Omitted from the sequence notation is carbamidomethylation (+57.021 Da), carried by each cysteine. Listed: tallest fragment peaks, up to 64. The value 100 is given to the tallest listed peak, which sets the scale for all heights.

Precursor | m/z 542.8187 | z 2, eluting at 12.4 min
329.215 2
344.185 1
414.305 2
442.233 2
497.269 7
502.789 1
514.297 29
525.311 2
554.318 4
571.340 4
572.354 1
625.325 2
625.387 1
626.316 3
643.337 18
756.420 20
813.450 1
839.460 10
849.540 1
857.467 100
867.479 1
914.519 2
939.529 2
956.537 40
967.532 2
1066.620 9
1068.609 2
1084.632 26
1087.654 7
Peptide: KVTLEPLER, almost certain, 99%
PTMs: none | Intensity explained: 88% | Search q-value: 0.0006 | Precursor neutral mass: 1083.623 Da
Fragment annotation: 514.297 y4, 643.337 y5, 756.420 y6, 857.467 y7, 956.537 y8, 329.215 b3, 571.340 b5, 497.269 y4-NH3, 625.325 y5-H2O, 626.316 y5-NH3, 839.460 y7-H2O, 554.318 b5-NH3, 1084.632 p

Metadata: The peptides result from digestion with trypsin. Recorded on timsTOF Pro.